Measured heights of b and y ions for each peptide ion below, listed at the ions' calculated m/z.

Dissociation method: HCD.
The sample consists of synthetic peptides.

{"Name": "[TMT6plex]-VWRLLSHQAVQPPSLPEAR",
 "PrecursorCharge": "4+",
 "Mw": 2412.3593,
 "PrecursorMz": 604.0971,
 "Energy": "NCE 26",
 "peak_list": [[236.629, 3.0, "y4^2+"], [246.156, 5.0, "y2"], [385.214, 8.0, "y7^2+"], [417.250, 13.0, "b8^3+"], [433.740, 100.0, "y8^2+"], [440.929, 41.0, "b9^3+"], [472.251, 15.0, "y4"], [473.952, 31.0, "b10^3+"], [516.638, 82.0, "b11^3+"], [548.989, 6.0, "b12^3+"], [561.343, 7.0, "b7^2+"], [585.336, 3.0, "y5"], [610.351, 2.0, "b14^3+"], [625.372, 9.0, "b8^2+"], [660.891, 26.0, "b9^2+"], [672.367, 6.0, "y6"], [710.425, 52.0, "b10^2+"], [769.420, 29.0, "y7"], [774.454, 89.0, "b11^2+"], [866.473, 56.0, "y8"], [915.023, 2.0, "b14^2+"], [994.532, 5.0, "y9"]]}

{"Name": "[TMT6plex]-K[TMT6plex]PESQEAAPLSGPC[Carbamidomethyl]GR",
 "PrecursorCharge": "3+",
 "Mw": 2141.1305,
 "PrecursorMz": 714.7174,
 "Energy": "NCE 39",
 "peak_list": [[175.119, 6.0, "y1"], [232.140, 3.0, "y2"], [294.218, 16.0, "b1^2+"], [407.265, 21.0, "b3^2+"], [422.211, 9.0, "y8^2+"], [450.781, 13.0, "b4^2+"], [489.224, 8.0, "y4"], [514.811, 31.0, "b5^2+"], [546.245, 15.0, "y5"], [579.332, 100.0, "b6^2+"], [587.428, 27.0, "b1"], [614.851, 86.0, "b7^2+"], [633.277, 37.0, "y6"], [650.369, 60.0, "b8^2+"], [698.895, 4.0, "b9^2+"], [746.361, 14.0, "y7"], [755.438, 4.0, "b10^2+"], [778.362, 1.0, "y15^2+"], [798.953, 2.0, "b11^2+"], [813.523, 3.0, "b3"], [843.414, 78.0, "y8"], [900.555, 2.0, "b4"], [914.451, 20.0, "y9"], [985.488, 21.0, "y10"], [1028.614, 2.0, "b5"], [1114.531, 8.0, "y11"], [1157.657, 4.0, "b6"], [1228.694, 6.0, "b7"], [1242.590, 2.0, "y12"], [1299.731, 8.0, "b8"], [1329.622, 6.0, "y13"], [1555.717, 12.0, "y15"]]}

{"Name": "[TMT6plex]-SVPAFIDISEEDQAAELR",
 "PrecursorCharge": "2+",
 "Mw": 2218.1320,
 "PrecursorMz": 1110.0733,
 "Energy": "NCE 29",
 "peak_list": [[175.119, 10.3, "y1"], [288.203, 17.2, "y2"], [317.202, 37.9, "b1"], [416.271, 100.0, "b2"], [559.320, 3.4, "y5"], [584.361, 13.8, "b4"], [687.378, 44.8, "y6"], [731.429, 20.7, "b5"], [802.405, 6.9, "y7"], [844.513, 10.3, "b6"], [902.442, 6.9, "y16^2+"], [931.448, 10.3, "y8"], [959.540, 34.5, "b7"], [1072.624, 13.8, "b8"], [1147.523, 20.7, "y10"], [1159.656, 3.4, "b9"], [1260.607, 41.4, "y11"], [1288.699, 6.9, "b10"], [1375.634, 20.7, "y12"], [1417.741, 3.4, "b11"], [1488.718, 17.2, "y13"], [1532.768, 17.2, "b12"], [1635.786, 10.3, "y14"], [1706.823, 6.9, "y15"], [1803.876, 82.8, "y16"], [1902.944, 6.9, "y17"], [1931.944, 3.4, "b16"]]}

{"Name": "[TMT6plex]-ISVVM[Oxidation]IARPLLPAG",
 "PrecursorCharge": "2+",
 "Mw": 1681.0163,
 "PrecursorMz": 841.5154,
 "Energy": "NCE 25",
 "peak_list": [[244.129, 43.0, "y3"], [343.254, 41.0, "b1"], [357.213, 5.0, "y4"], [430.286, 12.0, "b2"], [529.355, 16.0, "b3"], [558.344, 18.0, "b8^2+"], [567.350, 18.0, "y6"], [628.423, 21.0, "b4"], [663.412, 8.0, "b10^2+"], [719.954, 100.0, "b11^2+"], [723.451, 16.0, "y7"], [768.481, 7.0, "b12^2+"], [775.459, 5.0, "b5"], [794.488, 15.0, "y8"], [803.999, 31.0, "b13^2+"], [888.543, 8.0, "b6"], [907.572, 6.0, "y9"], [959.580, 7.0, "b7"], [1054.608, 11.0, "y10"], [1115.681, 13.0, "b8"], [1153.676, 13.0, "y11"], [1252.745, 7.0, "y12"], [1339.777, 24.0, "y13"], [1438.902, 16.0, "b11"]]}

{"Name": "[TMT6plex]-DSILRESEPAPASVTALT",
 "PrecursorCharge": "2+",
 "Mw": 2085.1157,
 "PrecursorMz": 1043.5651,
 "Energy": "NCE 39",
 "peak_list": [[120.066, 3.0, "y1"], [233.150, 15.0, "y2"], [345.197, 32.0, "b1"], [432.229, 13.0, "b2"], [545.313, 16.0, "b3"], [628.838, 25.0, "b9^2+"], [658.397, 13.0, "b4"], [664.356, 56.0, "b10^2+"], [712.883, 28.0, "b11^2+"], [748.401, 65.0, "b12^2+"], [791.917, 100.0, "b13^2+"], [814.498, 4.0, "b5"], [827.954, 12.0, "y16^2+"], [841.452, 25.0, "b14^2+"], [891.975, 25.0, "b15^2+"], [927.515, 9.0, "y10"], [943.541, 2.0, "b6"], [984.036, 2.0, "b17^2+"], [1030.573, 3.0, "b7"], [1143.589, 4.0, "y12"], [1159.616, 18.0, "b8"], [1256.668, 3.0, "b9"], [1327.706, 20.0, "b10"], [1495.795, 3.0, "b12"], [1582.827, 4.0, "b13"], [1654.901, 3.0, "y16"], [1741.933, 1.0, "y17"]]}

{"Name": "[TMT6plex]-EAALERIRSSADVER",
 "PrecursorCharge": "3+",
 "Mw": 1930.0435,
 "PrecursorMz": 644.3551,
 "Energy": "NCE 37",
 "peak_list": [[175.119, 100.0, "y1"], [304.162, 4.4, "y2"], [359.213, 13.3, "b1"], [403.230, 76.7, "y3"], [430.250, 6.7, "b2"], [450.261, 6.7, "b6^2+"], [501.287, 8.9, "b3"], [516.775, 7.8, "y9^2+"], [584.854, 4.4, "b8^2+"], [594.826, 18.9, "y10^2+"], [614.371, 10.0, "b4"], [676.326, 5.6, "y6"], [707.404, 3.3, "b11^2+"], [743.414, 17.8, "b5"], [763.358, 12.2, "y7"], [764.918, 56.7, "b12^2+"], [786.926, 7.8, "y14^2+"], [814.452, 3.3, "b13^2+"], [878.973, 36.7, "b14^2+"]]}

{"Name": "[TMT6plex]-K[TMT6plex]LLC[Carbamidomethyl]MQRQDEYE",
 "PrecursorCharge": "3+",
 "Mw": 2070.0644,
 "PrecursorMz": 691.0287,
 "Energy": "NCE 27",
 "peak_list": [[148.060, 54.5, "y1"], [294.218, 39.4, "b1^2+"], [311.124, 51.5, "y2"], [350.760, 45.5, "b2^2+"], [407.302, 100.0, "b3^2+"], [487.317, 51.5, "b4^2+"], [552.837, 27.3, "b5^2+"], [587.428, 6.1, "b1"], [616.867, 42.4, "b6^2+"], [694.917, 30.3, "b7^2+"], [816.460, 30.3, "b9^2+"], [839.353, 6.1, "y6"], [880.981, 75.7, "b10^2+"], [962.513, 27.3, "b11^2+"], [967.412, 9.1, "y7"], [1098.452, 9.1, "y8"], [1258.483, 27.3, "y9"], [1371.567, 6.1, "y10"]]}

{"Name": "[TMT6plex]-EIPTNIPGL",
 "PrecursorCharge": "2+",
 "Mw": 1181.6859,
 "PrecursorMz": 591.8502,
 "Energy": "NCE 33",
 "peak_list": [[132.102, 1.0, "y1"], [189.123, 3.0, "y2"], [286.176, 100.0, "y3"], [359.213, 4.0, "b1"], [399.260, 2.0, "y4"], [472.297, 31.0, "b2"], [670.397, 4.0, "b4"], [784.440, 78.0, "b5"], [897.524, 58.0, "b6"]]}

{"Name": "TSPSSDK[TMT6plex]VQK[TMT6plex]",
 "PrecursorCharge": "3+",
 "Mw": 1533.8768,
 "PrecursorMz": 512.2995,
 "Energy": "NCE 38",
 "peak_list": [[189.087, 10.0, "b2"], [376.276, 28.0, "y1"], [480.834, 31.0, "y4^2+"], [504.334, 32.0, "y2"], [538.347, 18.0, "y5^2+"], [581.863, 62.0, "y6^2+"], [603.403, 14.0, "y3"], [625.379, 100.0, "y7^2+"], [673.906, 70.0, "y8^2+"]]}

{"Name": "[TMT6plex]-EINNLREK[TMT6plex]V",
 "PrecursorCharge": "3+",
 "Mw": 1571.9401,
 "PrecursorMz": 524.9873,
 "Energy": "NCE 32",
 "peak_list": [[118.086, 2.9, "y1"], [359.213, 35.3, "b1"], [380.748, 8.8, "y4^2+"], [437.290, 20.6, "y5^2+"], [472.297, 26.5, "b2"], [475.344, 50.0, "y2"], [485.288, 41.2, "b6^2+"], [494.311, 14.7, "y6^2+"], [549.809, 14.7, "b7^2+"], [551.333, 17.7, "y7^2+"], [586.340, 47.1, "b3"], [604.387, 76.5, "y3"], [607.875, 50.0, "y8^2+"], [700.383, 100.0, "b4"], [813.467, 11.8, "b5"]]}